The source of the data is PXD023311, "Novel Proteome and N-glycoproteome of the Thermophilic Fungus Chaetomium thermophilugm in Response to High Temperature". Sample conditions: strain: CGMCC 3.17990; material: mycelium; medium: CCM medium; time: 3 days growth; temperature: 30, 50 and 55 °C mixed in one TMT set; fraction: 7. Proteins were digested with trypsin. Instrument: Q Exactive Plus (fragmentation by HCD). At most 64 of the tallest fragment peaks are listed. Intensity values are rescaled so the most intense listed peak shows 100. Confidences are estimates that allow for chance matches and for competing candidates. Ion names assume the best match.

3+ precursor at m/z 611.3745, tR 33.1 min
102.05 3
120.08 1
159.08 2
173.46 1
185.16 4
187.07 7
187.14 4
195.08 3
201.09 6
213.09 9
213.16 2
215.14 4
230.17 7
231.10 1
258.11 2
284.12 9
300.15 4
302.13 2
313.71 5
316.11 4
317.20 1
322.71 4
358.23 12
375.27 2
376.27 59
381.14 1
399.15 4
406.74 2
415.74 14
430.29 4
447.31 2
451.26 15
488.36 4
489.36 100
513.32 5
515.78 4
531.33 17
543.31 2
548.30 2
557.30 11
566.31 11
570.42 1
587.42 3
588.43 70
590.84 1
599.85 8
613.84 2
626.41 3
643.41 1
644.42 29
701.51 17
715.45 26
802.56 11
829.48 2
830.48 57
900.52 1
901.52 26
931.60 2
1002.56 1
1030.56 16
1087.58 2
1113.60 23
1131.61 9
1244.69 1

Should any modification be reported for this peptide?
Yes, the peptide bears a TMT 6/10/11-plex tag on the N-terminus and a TMT 6/10/11-plex tag on K13.

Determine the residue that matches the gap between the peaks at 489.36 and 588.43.
Gap of 99.07 observed, consistent with residue mass 99.07 for valine (V).

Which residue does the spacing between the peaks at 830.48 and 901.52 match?
They sit 71.04 apart, and that matches alanine (A) (residue mass 71.04).

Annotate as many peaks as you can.
y1 = 376.27, y2 = 489.36, y3 = 588.43, y4 = 701.51, y5 = 802.56, y6 = 931.60, b1 = 317.20, b2 = 430.29, b3 = 531.33, b4 = 644.42, b5 = 715.45, b6 = 830.48, b7 = 901.52, b8 = 1030.56, b9 = 1131.61, b10 = 1244.69, y3-H2O = 570.42, b3-H2O = 513.32, b4-H2O = 626.41, b9-H2O = 1113.60, a8 = 1002.56, int. AD-CO = 159.08, int. LV-CO = 185.16, int. AD = 187.07, int. LT-CO = 187.14, int. AE = 201.09, int. ET-H2O = 213.09, int. LV = 213.16, int. LT = 215.14, int. ET = 231.10, int. ADA = 258.11, int. AET-H2O = 284.12, int. LAD = 300.15, int. AET = 302.13, int. DAE = 316.11, imm(E) = 102.05, whole tag = 230.17

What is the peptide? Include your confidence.
[TMT6plex]-SLTLADAETLVLK[TMT6plex]
Confidence: 99%
Alternative assignments: none close

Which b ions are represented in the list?
b1, b2, b3, b4, b5, b6, b7, b8, b9 and b10.

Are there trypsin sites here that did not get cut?
Zero missed sites.

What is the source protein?
Proteasome alpha-type subunits domain-containing protein (CTHT_0029600, G0S8E5, Chaetomium thermophilum), residues 205 to 217.